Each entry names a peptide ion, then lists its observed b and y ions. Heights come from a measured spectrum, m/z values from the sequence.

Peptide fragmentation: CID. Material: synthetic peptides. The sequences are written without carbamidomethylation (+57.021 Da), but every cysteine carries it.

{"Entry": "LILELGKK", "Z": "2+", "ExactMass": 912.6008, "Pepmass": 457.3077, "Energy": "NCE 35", "mz_array": [147.113,227.175,332.229,340.259,344.224,400.766,445.313,469.302,574.356,582.386,639.408,687.440,767.503,800.524], "intensity_array": [1.0,20.0,5.0,3.0,9.0,6.0,8.0,4.0,14.0,2.0,1.0,100.0,3.0,4.0], "ion": ["y1+","b2+","y3+","b3+","y6++","y7++","y4+","b4+","y5+","b5+","b6+","y6+","b7+","y7+"]}

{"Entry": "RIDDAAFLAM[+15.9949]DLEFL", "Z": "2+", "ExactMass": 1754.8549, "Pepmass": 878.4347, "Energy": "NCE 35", "mz_array": [279.170,385.219,408.213,487.259,500.246,521.297,560.776,571.283,618.290,636.324,642.321,674.832,739.353,783.359,789.389,812.887,854.396,902.473,967.480,973.510,1114.549,1120.546,1185.586,1235.573,1256.623,1348.657,1477.699], "intensity_array": [11.0,3.0,2.0,2.0,8.0,2.0,2.0,10.0,9.0,4.0,36.0,15.0,72.0,21.0,56.0,100.0,48.0,77.0,28.0,41.0,21.0,22.0,6.0,9.0,2.0,23.0,51.0], "ion": ["y2+","b3+","y3+","b9++","b4+","y4+","b10++","b5+","b11++","y5+","b6+","b12++","b13++","y6+","b7+","b14++","y7+","b8+","y8+","b9+","y9+","b10+","y10+","b11+","y11+","b12+","b13+"]}

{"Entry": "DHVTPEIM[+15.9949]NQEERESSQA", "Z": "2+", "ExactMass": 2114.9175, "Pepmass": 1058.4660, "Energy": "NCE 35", "mz_array": [352.162,392.178,453.209,591.266,677.321,679.305,792.389,798.360,806.364,832.365,862.881,882.889,906.397,932.423,935.406,939.424,949.913,1000.953,1013.942,1063.465,1177.508,1181.526,1310.568,1324.543,1437.627,1439.611,1566.670,1595.712,1663.723,1724.754,1764.771,1863.839], "intensity_array": [25.0,1.0,26.0,1.0,17.0,8.0,8.0,2.0,18.0,17.0,11.0,14.0,14.0,8.0,10.0,8.0,10.0,50.0,57.0,2.0,13.0,5.0,8.0,17.0,14.0,7.0,3.0,2.0,100.0,1.0,47.0,9.0], "ion": ["b3+","y4+","b4+","b10++","y6+","b6+","b7+","b13++","y7+","y14++","b14++","y15++","b15++","y16++","y8+","b8+","b16++","y17++","b17++","y9+","y10+","b10+","b11+","y11+","y12+","b12+","y13+","b13+","y14+","b14+","y15+","y16+"]}

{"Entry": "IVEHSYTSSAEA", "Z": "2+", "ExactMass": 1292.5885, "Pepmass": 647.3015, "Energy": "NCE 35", "mz_array": [219.098,290.135,342.202,377.167,464.199,476.704,479.261,502.738,538.256,565.246,566.293,590.759,602.778,729.357,830.404,917.436,1004.468,1075.505,1081.443], "intensity_array": [3.0,2.0,1.0,2.0,4.0,1.0,1.0,2.0,9.0,7.0,3.0,2.0,100.0,8.0,12.0,8.0,7.0,23.0,2.0], "ion": ["y2+","y3+","b3+","y4+","y5+","y9++","b4+","b9++","b10++","y6+","b5+","y11++","b11++","b6+","b7+","b8+","b9+","b10+","y10+"]}

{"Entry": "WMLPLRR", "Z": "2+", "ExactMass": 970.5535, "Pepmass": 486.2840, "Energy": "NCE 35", "mz_array": [175.119,271.182,318.127,327.724,331.220,393.244,399.228,431.211,444.304,528.264,541.357,641.348,654.441,785.481,797.449], "intensity_array": [46.0,39.0,80.0,61.0,5.0,24.0,5.0,20.0,9.0,3.0,100.0,2.0,44.0,9.0,58.0], "ion": ["y1+","y4++","b2+","y5++","y2+","y6++","b6++","b3+","y3+","b4+","y4+","b5+","y5+","y6+","b6+"]}

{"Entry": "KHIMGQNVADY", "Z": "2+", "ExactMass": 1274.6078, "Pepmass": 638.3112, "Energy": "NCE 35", "mz_array": [182.081,266.161,297.108,368.145,379.245,405.208,454.742,467.214,490.261,510.286,547.774,567.307,581.257,695.366,766.337,809.409,897.377,908.477,979.514,1010.461,1094.541], "intensity_array": [2.0,3.0,12.0,5.0,11.0,2.0,13.0,4.0,26.0,15.0,100.0,4.0,9.0,11.0,8.0,7.0,12.0,32.0,32.0,5.0,5.0], "ion": ["y1+","b2+","y2+","y3+","b3+","b7++","b8++","y4+","b9++","b4+","b10++","b5+","y5+","b6+","y7+","b7+","y8+","b8+","b9+","y9+","b10+"]}

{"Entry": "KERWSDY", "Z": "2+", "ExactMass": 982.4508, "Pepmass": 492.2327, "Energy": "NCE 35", "mz_array": [182.081,297.108,344.182,384.140,401.696,414.246,570.219,600.325,687.357,726.321,802.384,855.363], "intensity_array": [5.8,4.3,2.9,5.8,100.0,4.3,1.4,2.9,2.9,13.0,5.8,20.3], "ion": ["y1+","y2+","b5++","y3+","b6++","b3+","y4+","b4+","b5+","y5+","b6+","y6+"]}

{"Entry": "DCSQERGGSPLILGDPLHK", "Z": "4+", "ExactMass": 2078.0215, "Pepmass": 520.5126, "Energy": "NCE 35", "mz_array": [247.658,276.065,333.682,368.225,390.224,446.766,487.284,489.191,494.309,530.298,537.717,551.835,572.985,594.259,595.351,601.995,609.336,644.979,650.801,652.372,655.339,666.357,707.343,779.441,793.367,892.525], "intensity_array": [3.0,8.0,1.0,1.0,10.0,2.0,4.0,12.0,5.0,2.0,2.0,1.0,9.0,19.0,5.0,100.0,3.0,1.0,16.0,6.0,2.0,19.0,1.0,10.0,1.0,1.0], "ion": ["y4++","b2+","y6++","y10+++","y7++","y8++","y14+++","b9++","y4+","y15+++","b10++","y10++","y16+++","b11++","y11++","y17+++","y5+","b18+++","b12++","y13++","y18+++","y6+","b13++","y7+","b15++","y8+"]}

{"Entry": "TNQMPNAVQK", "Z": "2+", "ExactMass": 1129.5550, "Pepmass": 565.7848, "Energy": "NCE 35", "mz_array": [216.098,275.171,328.690,344.156,374.240,445.277,458.239,475.197,515.261,559.320,656.373,757.330,787.413,856.398,915.472,984.457], "intensity_array": [7.0,4.0,3.0,17.0,5.0,2.0,15.0,37.0,4.0,3.0,100.0,3.0,34.0,4.0,22.0,5.0], "ion": ["b2+","y2+","y6++","b3+","y3+","y4+","y8++","b4+","y9++","y5+","y6+","b7+","y7+","b8+","y8+","b9+"]}

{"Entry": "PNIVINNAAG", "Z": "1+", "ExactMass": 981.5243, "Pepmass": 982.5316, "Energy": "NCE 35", "mz_array": [325.187,424.255,446.199,537.340,559.283,651.382,658.352,765.425,771.436,836.462,907.500], "intensity_array": [14.6,34.5,9.1,40.0,23.6,29.1,10.9,36.4,7.3,89.1,100.0], "ion": ["b3+","b4+","y5+","b5+","y6+","b6+","y7+","b7+","y8+","b8+","b9+"]}

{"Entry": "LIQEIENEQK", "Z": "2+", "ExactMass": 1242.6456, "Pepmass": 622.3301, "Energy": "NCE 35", "mz_array": [227.175,275.171,355.234,380.695,404.214,484.277,509.246,518.257,565.788,597.361,647.299,726.403,760.384,840.446,889.426,969.489,1017.485,1097.547,1130.569], "intensity_array": [11.0,6.0,15.0,1.0,8.0,22.0,100.0,30.0,9.0,30.0,45.0,19.0,25.0,6.0,43.0,10.0,53.0,12.0,1.0], "ion": ["b2+","y2+","b3+","y6++","y3+","b4+","y8++","y4+","y9++","b5+","y5+","b6+","y6+","b7+","y7+","b8+","y8+","b9+","y9+"]}

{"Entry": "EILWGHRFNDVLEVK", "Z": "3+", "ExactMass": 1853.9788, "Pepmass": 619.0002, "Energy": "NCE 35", "mz_array": [243.134,246.181,356.218,488.308,542.297,560.311,577.299,587.376,599.319,628.841,634.812,657.352,684.346,702.403,740.888,750.391,805.410,806.933,816.446,854.944,863.475,963.515], "intensity_array": [6.7,40.0,3.3,3.3,3.3,15.0,3.3,11.7,3.3,16.7,6.7,100.0,11.7,1.7,5.0,80.0,86.7,60.0,3.3,10.0,1.7,3.3], "ion": ["b2+","y2+","b3+","y4+","b4+","y9++","b9++","y5+","b5+","y10++","b10++","y11++","b11++","y6+","b12++","y12++","b13++","y13++","y7+","b14++","y14++","y8+"]}